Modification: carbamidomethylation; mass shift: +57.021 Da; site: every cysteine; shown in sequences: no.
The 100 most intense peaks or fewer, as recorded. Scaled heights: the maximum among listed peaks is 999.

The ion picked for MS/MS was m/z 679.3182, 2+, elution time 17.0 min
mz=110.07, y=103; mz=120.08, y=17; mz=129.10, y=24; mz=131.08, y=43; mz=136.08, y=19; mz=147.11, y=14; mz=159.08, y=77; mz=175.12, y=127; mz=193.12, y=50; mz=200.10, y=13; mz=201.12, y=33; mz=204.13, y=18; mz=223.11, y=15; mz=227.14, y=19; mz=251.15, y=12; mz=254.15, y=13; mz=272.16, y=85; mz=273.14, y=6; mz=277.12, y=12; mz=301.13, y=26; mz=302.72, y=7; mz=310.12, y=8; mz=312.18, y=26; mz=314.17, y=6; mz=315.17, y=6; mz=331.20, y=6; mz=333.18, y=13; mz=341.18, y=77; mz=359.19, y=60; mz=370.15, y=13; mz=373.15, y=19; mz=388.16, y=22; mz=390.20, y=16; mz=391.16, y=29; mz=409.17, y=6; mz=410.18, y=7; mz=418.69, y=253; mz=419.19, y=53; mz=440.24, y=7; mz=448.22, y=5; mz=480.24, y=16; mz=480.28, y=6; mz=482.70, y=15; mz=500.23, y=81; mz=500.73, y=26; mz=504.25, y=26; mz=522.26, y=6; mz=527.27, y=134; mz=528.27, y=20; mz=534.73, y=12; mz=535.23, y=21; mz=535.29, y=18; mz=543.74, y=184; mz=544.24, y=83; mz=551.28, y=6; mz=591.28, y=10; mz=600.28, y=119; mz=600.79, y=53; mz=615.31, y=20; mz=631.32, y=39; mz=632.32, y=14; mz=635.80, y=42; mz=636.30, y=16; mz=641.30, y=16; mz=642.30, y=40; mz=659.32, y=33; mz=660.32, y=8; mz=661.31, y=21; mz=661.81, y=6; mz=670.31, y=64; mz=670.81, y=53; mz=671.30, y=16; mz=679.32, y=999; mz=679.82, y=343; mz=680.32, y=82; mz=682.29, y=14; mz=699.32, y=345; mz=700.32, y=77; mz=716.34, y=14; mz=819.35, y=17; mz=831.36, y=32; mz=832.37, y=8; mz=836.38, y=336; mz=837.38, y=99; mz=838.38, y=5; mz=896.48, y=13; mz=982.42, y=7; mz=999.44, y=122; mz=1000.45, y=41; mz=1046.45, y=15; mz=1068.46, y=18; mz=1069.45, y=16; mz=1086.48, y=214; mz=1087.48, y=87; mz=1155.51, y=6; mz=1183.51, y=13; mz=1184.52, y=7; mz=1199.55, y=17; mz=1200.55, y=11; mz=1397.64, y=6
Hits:
* SAISYHGDSQHR | 99%
Mods: none | Formula: C56H84N20O20 | Explained intensity: 92% | Bonds covered: 11 of 11 | Protein's organism: Homo sapiens | Order not shown by the fragments: none
Interpreted peaks:
679.32  p²⁺
699.32  y6
679.82  p²⁺+i
836.38  y7
418.69  y7²⁺
1086.48  y9
543.74  y9²⁺
527.27  y4
175.12  y1
999.44  y8
600.28  y10²⁺
110.07  immonium H
837.38  y7+i
1087.48  y9+i
272.16  b3
544.24  y9²⁺+i
680.32  p²⁺+2i
500.23  y8²⁺
159.08  b2
341.18  b4-H2O
700.32  y6+i
670.31  p-H2O²⁺
359.19  b4
670.81  p-H2O²⁺+i
419.19  y7²⁺+i
600.79  y10²⁺+i
131.08  a2
635.80  y11²⁺
1000.45  y8+i
642.30  y5
631.32  a6
201.12  int IS
659.32  b6
831.36  b8
500.73  y8²⁺+i
312.18  y2
504.25  b5-H2O
301.13  int YH
388.16  int SYH
535.23  y9-NH3²⁺
528.27  y4+i
136.08  immonium Y
1068.46  y9-H2O
819.35  y7-NH3
1199.55  y10
641.30  b6-H2O
636.30  y11²⁺+i
1069.45  y9-H2O+i
632.32  a6+i
716.34  b7
682.29  y6-NH3
1183.51  b11
254.15  b3-H2O
370.15  int SYH-H2O
534.73  y9-H2O²⁺
1200.55  y10+i
591.28  y10-H2O²⁺
660.32  b6+i
832.37  b8+i
310.12  int HGD
440.24  y3
982.42  y8-NH3
1184.52  b11+i
410.18  y7-NH3²⁺
331.20  a4
522.26  b5
273.14  int YH-CO
838.38  y7+2i

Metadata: The sample was sourced from Homo sapiens. Conditions of this sample: material: saliva; clinical group: healthy; fraction: 6. Fragmentation by HCD.